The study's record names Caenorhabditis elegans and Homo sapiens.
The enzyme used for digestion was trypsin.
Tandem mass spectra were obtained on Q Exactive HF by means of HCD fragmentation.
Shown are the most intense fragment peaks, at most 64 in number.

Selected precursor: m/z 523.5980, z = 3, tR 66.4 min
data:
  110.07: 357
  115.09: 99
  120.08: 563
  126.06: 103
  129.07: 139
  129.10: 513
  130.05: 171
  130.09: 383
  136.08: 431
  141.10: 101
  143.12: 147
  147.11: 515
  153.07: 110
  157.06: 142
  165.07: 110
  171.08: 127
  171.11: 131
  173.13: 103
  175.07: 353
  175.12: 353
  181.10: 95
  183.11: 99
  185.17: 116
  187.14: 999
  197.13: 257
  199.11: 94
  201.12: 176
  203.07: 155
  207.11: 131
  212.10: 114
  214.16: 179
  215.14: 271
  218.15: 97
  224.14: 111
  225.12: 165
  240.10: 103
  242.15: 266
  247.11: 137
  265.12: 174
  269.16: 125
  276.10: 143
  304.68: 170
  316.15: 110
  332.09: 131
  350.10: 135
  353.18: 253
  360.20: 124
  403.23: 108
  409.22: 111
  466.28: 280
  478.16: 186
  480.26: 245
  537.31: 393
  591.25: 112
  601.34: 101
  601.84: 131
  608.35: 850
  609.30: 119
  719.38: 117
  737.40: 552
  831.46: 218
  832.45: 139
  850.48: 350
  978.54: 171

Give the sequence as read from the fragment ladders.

Precursor neutral mass is 1567.772 Da (m/z 523.5980, charge state 3+).

Start at 19.018 (water plus a proton) and follow the y series from the C-terminus:
y1 147.11: +128.09 = K
y3 466.28: +319.17 = possibly R + Y
y4 537.31: +71.03 = A
y5 608.35: +71.04 = A
y6 737.40: +129.05 = E
y7 850.48: +113.08 = L/I
y8 978.54: +128.06 = Q
How far from the last y ion to MH+? 590.24 = an unread stretch

b series, N-terminal residue first, counted from a proton (1.007):
b2 203.07: +202.06 = possibly A + M, or D + S
b3 350.10: +147.03 = M(+15.99)
b4 478.16: +128.06 = Q
b5 591.25: +113.09 = L/I

Sequence with mass gaps: [202.06 Da]M(ox)QLQLEAA[319.17 Da]K. L stands for leucine or isoleucine, which have the same mass.

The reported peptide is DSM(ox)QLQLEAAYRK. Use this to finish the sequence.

- DS: calculated 202.059, observed 202.06
- YR: calculated 319.164, observed 319.17
The whole peptide comes to 1567.766 Da, against 1567.772 measured.

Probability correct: 0.99
Peaks accounted for: y1 +K (147.11), y3 +YR (466.28), y4 +A (537.31), y4++ (269.16), y5 +A (608.35), y5++ (304.68), y6 +E (737.40), y7 +L (850.48), y8 +Q (978.54), b2 +DS (203.07), b3 +M(ox) (350.10), b4 +Q (478.16), b5 +L (591.25), y1-H2O (129.10), y1-NH3 (130.09), y6-H2O (719.38), y6-H2O++ (360.20), y10-H2O++ (601.34), y10-NH3++ (601.84), b3-H2O (332.09), a2 (175.07), int. QL-CO (214.16), int. QL (242.15), int. M(ox)Q (276.10), Y immonium (136.08)